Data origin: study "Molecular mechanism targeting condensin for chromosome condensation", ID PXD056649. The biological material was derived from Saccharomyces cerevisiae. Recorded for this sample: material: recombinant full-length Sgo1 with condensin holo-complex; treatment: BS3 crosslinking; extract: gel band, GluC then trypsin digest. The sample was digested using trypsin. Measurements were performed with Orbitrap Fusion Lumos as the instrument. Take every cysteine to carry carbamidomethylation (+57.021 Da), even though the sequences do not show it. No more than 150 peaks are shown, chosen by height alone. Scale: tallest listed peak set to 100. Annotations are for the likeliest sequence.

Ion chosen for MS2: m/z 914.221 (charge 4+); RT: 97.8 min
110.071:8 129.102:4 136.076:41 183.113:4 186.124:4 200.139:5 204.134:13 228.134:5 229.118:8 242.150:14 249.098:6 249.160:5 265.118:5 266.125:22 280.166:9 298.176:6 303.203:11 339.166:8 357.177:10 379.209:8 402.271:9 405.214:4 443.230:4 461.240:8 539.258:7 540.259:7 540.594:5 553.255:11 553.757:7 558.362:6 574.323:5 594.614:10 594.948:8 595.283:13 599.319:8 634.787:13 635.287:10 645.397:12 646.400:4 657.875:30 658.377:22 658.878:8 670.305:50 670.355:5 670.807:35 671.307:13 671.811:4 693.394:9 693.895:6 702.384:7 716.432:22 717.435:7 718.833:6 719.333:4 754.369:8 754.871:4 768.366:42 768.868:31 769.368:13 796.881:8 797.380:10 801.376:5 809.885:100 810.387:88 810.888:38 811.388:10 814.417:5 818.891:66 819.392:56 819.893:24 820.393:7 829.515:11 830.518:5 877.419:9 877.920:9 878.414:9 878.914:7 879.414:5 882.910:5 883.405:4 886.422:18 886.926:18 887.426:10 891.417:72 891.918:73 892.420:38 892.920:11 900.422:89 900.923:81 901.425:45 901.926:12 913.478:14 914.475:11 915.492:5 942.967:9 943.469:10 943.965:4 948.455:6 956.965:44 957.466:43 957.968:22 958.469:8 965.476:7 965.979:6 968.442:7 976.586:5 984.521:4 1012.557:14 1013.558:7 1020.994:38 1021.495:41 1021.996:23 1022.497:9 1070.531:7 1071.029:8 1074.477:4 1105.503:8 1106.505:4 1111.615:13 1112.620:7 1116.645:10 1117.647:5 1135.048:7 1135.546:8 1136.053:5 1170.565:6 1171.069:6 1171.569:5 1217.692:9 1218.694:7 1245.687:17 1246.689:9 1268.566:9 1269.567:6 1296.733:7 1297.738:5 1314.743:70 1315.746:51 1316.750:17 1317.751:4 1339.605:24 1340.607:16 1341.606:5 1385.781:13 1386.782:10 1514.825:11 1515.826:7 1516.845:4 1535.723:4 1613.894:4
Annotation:
y2: 204.134
y3: 303.203
y4: 402.271
y6: 558.362
y7: 645.397
y8: 716.432
y9: 829.515
y10: 976.586
y12: 1116.645
y13: 1217.692
y14: 1314.743
y14(2+): 657.875
y15: 1385.781
y15(2+): 693.394
y16: 1514.825
y17: 1613.894
b2: 266.125
b3: 379.209
b5: 595.283
b7: 797.380
b9: 968.442
b10: 1105.503
b10(2+): 553.255
b11: 1268.566
b11(2+): 634.787
b12: 1339.605
b12(2+): 670.305
b13(2+): 718.833
b14: 1535.723
b14(2+): 768.366
b15(2+): 818.891
b16(2+): 900.422
b17(2+): 956.965
b18(2+): 1020.994
b19(2+): 1070.531
b20(2+): 1135.048
b21(2+): 1170.565
y1-18: 129.102
y2-18: 186.124
y14-18: 1296.733
b2-17: 249.098
b15-18(2+): 809.885
b16-18(2+): 891.417
b17-17(2+): 948.455
QV-28 internal: 200.139
QV internal: 228.134
VE internal: 229.118
QI internal: 242.150
TY internal: 265.118
PVT-18 internal: 280.166
PVT internal: 298.176
PTGT(-18.01) internal: 339.166
QVE internal: 357.177
YIQ internal: 405.214
PVTY internal: 461.240
PVTYI internal: 574.323
PTGT(-18.01)FI internal: 599.319
PVTYIQ internal: 702.384
Imm-H: 110.071
Imm-Y: 136.076
b10(2+) 13C: 553.757
b11(2+) 13C: 635.287
y7 13C: 646.400
y14(2+) 13C: 658.377
y14(2+) 13C2: 658.878
b12(2+) 13C: 670.807
b12(2+) 13C2: 671.307
b12(2+) 13C3: 671.811
y15(2+) 13C: 693.895
y8 13C: 717.435
b13(2+) 13C: 719.333
b14(2+) 13C: 768.868
b14(2+) 13C2: 769.368
b15-18(2+) 13C: 810.387
b15-18(2+) 13C2: 810.888
b15-18(2+) 13C3: 811.388
b15(2+) 13C: 819.392
b15(2+) 13C2: 819.893
b15(2+) 13C3: 820.393
y9 13C: 830.518
b16-18(2+) 13C: 891.918
b16-18(2+) 13C2: 892.420
b16-18(2+) 13C3: 892.920
b16(2+) 13C: 900.923
b16(2+) 13C2: 901.425
b16(2+) 13C3: 901.926
b17(2+) 13C: 957.466
b17(2+) 13C2: 957.968
b17(2+) 13C3: 958.469
b18(2+) 13C: 1021.495
b18(2+) 13C2: 1021.996
b18(2+) 13C3: 1022.497
b19(2+) 13C: 1071.029
b10 13C: 1106.505
y12 13C: 1117.647
b20(2+) 13C: 1135.546
b20(2+) 13C2: 1136.053
b21(2+) 13C: 1171.069
b21(2+) 13C2: 1171.569
y13 13C: 1218.694
b11 13C: 1269.567
y14-18 13C: 1297.738
y14 13C: 1315.746
y14 13C2: 1316.750
y14 13C3: 1317.751
b12 13C: 1340.607
b12 13C2: 1341.606
y15 13C: 1386.782
y16 13C: 1515.826
Candidate: HQITDTTNGHYAPVTYIQVEAPTGT(-18.01)FIASGVVVGK (65%) or HQITDTTNGHYAPVTYIQVEAPT(-18.01)GTFIASGVVVGK (20%)
These differ only in where the modification sits.